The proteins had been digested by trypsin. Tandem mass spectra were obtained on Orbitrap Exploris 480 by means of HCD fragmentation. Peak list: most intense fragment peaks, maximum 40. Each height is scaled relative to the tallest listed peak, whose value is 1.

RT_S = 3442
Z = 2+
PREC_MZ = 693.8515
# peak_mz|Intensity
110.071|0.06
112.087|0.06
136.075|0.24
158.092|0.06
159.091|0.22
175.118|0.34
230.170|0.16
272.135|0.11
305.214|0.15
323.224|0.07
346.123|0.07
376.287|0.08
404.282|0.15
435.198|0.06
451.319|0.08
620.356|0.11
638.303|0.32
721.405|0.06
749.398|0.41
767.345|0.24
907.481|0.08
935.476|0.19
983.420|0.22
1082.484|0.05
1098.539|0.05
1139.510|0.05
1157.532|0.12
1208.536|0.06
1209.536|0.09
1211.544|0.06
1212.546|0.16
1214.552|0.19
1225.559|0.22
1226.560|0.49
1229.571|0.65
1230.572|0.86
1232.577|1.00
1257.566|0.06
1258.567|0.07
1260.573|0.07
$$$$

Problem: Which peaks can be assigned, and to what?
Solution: 749.398 is b4+, 175.118 is y1+, 638.303 is y4+, 136.075 is imm. Y, 767.345 is y5+, 983.420 is y7+, 159.091 is imm. W, 935.476 is b5+, 305.214 is whole tag, 404.282 is b1+, 272.135 is y2-NH3+, 620.356 is b3+, 376.287 is a1+, 907.481 is a5+, 346.123 is internal-SEE, 435.198 is y3-NH3+, 721.405 is a4+, 112.087 is imm. R-NH3, 158.092 is y1-NH3+, 1098.539 is b6+

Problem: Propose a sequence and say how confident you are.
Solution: [+304.2071]-VSEEWYNR
Reliability: 0.99
Other candidates: none

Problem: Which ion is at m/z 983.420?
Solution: m/z 983.420 is y7+: the last 7 residues (SEEWYNR), charge 1+.

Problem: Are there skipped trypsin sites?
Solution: The peptide contains none.

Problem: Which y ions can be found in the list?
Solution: y1, y4, y5 and y7.

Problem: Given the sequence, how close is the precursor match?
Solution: Theory gives m/z 693.8523; the error is then -1.1 ppm.